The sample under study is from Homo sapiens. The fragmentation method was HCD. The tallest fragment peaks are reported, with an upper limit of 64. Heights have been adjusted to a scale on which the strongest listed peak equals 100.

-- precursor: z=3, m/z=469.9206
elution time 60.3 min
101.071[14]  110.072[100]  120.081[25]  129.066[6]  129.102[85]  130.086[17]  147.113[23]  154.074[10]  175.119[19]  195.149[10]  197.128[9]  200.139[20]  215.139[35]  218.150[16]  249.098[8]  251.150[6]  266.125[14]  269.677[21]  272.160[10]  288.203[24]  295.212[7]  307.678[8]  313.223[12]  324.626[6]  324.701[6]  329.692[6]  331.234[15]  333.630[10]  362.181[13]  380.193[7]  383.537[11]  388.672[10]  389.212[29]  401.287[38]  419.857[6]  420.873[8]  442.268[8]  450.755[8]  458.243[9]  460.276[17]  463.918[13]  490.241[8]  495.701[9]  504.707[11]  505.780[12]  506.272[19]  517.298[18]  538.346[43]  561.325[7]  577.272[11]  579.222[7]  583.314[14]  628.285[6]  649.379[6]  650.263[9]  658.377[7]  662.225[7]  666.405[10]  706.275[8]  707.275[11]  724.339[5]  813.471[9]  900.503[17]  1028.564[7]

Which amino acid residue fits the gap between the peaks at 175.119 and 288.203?
Observed 113.084, residue mass 113.084, matched to leucine or isoleucine (L/I).

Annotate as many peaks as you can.
y1 +R (175.119), y2 +L (288.203), y3 +L (401.287), y4 +H (538.346), y4++ (269.677), y5 +Q (666.405), y6 +F (813.471), y7 +S (900.503), y7++ (450.755), y8 +Q (1028.564), y9++ +H (583.314), y9+++ (389.212), b3 +EIH (380.193), y5-NH3 (649.379), y8-H2O++ (505.780), y8-NH3++ (506.272), b3-H2O (362.181), b4-H2O (490.241), b5-H2O (577.272), b6-H2O (724.339), a2 (215.139), precursor-H2O+++ (463.918), int IH (251.150), int HQ (266.125), immonium Q (101.071), immonium H (110.072), immonium F (120.081)

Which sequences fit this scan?
1) EIHQSFQHLLR, probability 99%